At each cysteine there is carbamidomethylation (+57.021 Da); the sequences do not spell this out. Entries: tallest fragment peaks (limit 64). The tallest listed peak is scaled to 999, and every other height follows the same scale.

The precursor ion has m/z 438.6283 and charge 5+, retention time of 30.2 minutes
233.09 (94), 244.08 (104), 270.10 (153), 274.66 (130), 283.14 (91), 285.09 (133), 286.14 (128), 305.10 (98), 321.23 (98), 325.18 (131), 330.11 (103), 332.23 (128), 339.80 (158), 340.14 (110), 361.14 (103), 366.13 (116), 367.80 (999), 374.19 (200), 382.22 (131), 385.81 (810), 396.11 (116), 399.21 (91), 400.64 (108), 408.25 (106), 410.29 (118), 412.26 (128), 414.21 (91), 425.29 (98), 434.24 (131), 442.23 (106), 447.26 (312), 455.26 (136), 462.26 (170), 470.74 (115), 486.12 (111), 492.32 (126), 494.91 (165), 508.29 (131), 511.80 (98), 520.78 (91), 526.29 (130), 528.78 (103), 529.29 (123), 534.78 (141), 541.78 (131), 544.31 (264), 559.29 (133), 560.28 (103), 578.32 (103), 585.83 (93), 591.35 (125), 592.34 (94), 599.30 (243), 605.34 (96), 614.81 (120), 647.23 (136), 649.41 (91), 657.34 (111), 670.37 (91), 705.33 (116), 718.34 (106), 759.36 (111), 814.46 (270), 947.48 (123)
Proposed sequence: WDEIKPQVHHVEFPDGKK
Probability: 60%
Runners-up: nothing close
Annotation: 332.23 -> y3; 447.26 -> y4; 526.29 -> y5-18; 528.78 -> y9^2; 529.29 -> y9^2 iso1; 544.31 -> y5

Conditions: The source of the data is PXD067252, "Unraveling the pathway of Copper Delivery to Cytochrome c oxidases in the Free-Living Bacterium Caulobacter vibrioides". Sample source (organism): Caulobacter vibrioides NA1000. Sample details: strain: NA1000; material: whole cells. Digestion enzyme: trypsin. Run on timsTOF Pro.